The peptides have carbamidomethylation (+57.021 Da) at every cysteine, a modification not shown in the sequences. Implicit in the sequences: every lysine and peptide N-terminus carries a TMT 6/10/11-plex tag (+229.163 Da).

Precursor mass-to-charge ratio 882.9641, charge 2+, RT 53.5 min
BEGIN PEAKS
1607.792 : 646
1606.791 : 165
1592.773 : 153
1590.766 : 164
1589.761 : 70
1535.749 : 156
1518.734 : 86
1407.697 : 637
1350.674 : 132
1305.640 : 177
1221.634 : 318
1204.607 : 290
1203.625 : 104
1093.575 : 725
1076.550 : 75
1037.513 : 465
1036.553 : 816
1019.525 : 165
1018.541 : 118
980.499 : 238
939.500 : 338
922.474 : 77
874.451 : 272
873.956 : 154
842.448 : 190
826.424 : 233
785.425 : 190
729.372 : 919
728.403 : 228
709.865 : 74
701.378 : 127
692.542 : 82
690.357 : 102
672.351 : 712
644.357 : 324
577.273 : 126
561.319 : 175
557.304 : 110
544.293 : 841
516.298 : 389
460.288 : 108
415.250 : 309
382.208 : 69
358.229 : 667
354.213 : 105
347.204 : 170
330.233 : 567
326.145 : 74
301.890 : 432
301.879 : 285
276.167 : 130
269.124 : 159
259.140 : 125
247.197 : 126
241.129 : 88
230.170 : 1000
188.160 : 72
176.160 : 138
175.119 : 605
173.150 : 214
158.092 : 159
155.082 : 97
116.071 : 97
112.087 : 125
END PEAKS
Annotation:
112.087,imm(R-NH3)
155.082,GP internal
158.092,y1-NH3
175.119,y1
230.170,cleaved tag
259.140,y2-NH3
269.124,PGN internal
276.167,y2
326.145,GPGN internal
330.233,a1
347.204,y3
358.229,b1
382.208,PGNI internal
415.250,b2
460.288,y4
516.298,a3
544.293,b3
557.304,y5-NH3
644.357,a4
672.351,b4
701.378,a5
728.403,y7
729.372,b5
785.425,y8
826.424,b6
842.448,y9
873.956,parent-H2O++
874.451,parent-NH3++
922.474,y10-NH3
939.500,y10
980.499,b8
1018.541,y11-H2O
1036.553,y11
1037.513,b9
1076.550,y12-NH3
1093.575,y12
1203.625,y13-H2O
1204.607,y13-NH3
1221.634,y13
1305.640,b12
1350.674,y14
1407.697,y15
Peptide matches:
- QGEQGPPGGPGNIATR (99%)
Backbone bonds with an ion: 13 of 15
Species: Mus musculus
Neutral mass: 1763.914 Da
Residues the ladder does not order: P10-N12

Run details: The sample under study is from Mus musculus. Conditions of this sample: material: heart; mixed conditions: sexes and strains or genotypes in one TMT set; fraction: 3. Proteins were proteolysed with trypsin. Peptides were fragmented with HCD and the spectra were recorded on Q Exactive HF.